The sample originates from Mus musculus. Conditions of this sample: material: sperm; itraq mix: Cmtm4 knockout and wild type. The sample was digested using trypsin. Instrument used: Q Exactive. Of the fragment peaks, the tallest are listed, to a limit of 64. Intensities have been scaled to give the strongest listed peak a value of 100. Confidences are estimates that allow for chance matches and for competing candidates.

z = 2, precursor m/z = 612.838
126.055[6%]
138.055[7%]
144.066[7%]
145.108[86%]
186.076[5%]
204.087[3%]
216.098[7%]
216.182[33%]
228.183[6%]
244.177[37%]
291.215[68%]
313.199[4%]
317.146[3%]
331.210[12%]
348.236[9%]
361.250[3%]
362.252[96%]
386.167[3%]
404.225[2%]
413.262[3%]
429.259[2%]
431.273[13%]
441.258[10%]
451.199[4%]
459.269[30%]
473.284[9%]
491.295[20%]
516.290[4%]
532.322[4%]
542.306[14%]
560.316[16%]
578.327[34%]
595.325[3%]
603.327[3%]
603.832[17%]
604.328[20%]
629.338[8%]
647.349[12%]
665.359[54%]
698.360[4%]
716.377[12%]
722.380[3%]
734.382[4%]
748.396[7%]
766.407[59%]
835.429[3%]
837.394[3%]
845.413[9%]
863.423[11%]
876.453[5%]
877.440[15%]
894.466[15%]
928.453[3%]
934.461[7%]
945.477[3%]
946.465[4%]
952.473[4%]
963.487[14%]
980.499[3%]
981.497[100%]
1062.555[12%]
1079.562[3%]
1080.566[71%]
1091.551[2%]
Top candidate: (+144.10)-VSQTSSEAK(+144.10)
Chance of being right: 99%
Modified residues: an iTRAQ 4-plex tag on the N-terminus and an iTRAQ 4-plex tag on K9
Molecular formula: C45[13C]6H89N13[15N]2O19
Theoretical neutral mass: 1223.6601 Da
Explained intensity: 83%
Cleavages seen: 8 of 8
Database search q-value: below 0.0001
Protein's organism: Mus musculus
Residues the ladder does not order: none
Fragment ions:
981.497	y8
362.252	y2
145.108	tag ion
291.215	y1
766.407	y6
665.359	y5
244.177	b1
578.327	y4
216.182	a1
459.269	b3
491.295	y3
604.328	precursor-NH3^2
603.832	precursor-H2O^2
560.316	b4
877.440	y7-NH3
894.466	y7
542.306	b4-H2O
963.487	y8-H2O
431.273	a3
647.349	b5
716.377	b6-H2O
331.210	b2
863.423	b7
441.258	b3-H2O
845.413	b7-H2O
473.284	y3-H2O
629.338	b5-H2O
216.098	SQ internal
748.396	y6-H2O
934.461	b8
876.453	y7-H2O
734.382	b6
532.322	a4
313.199	b2-H2O
317.146	SQT internal
835.429	a7